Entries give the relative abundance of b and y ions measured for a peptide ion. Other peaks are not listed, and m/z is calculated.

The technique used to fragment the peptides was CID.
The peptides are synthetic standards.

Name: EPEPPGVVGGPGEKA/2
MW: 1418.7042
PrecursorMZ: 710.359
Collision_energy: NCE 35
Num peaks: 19
218.150 2 y2+
227.103 2 b2+
347.193 1 y3+
435.738 1 y10++
453.198 4 b4+
484.264 4 y11++
501.267 10 y5+
532.790 100 y12++
558.288 10 y6+
597.312 6 y13++
607.272 2 b6+
615.310 43 y7+
645.838 4 y14++
665.836 10 b14++
714.378 2 y8+
813.446 5 y9+
870.468 4 y10+
967.521 7 y11+
1064.573 13 y12+

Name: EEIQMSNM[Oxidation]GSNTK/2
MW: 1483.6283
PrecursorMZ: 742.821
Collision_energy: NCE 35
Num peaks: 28
248.160 6 y2+
259.092 10 b2+
327.150 3 y6++
362.203 6 y3+
372.177 7 b3+
384.171 5 y7++
427.687 1 y8++
449.235 8 y4+
493.208 1 y9++
500.235 14 b4+
506.257 21 y5+
557.237 27 y10++
613.779 56 y11++
631.276 15 b5+
653.292 22 y6+
678.300 14 y12++
718.308 28 b6+
767.335 41 y7+
832.351 5 b7+
854.367 100 y8+
979.386 7 b8+
985.408 71 y9+
1036.407 4 b9+
1113.466 23 y10+
1123.439 4 b10+
1226.550 4 y11+
1237.482 4 b11+
1338.530 3 b12+

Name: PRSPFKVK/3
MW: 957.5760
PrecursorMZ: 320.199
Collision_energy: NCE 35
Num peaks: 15
147.113 35 y1+
171.100 24 b3++
219.627 24 b4++
246.181 53 y2+
254.161 53 b2+
293.161 24 b5++
309.702 35 y5++
341.193 47 b3+
353.218 18 y6++
357.208 82 b6++
374.276 82 y3+
406.742 100 b7++
431.269 29 y7++
521.345 29 y4+
585.314 71 b5+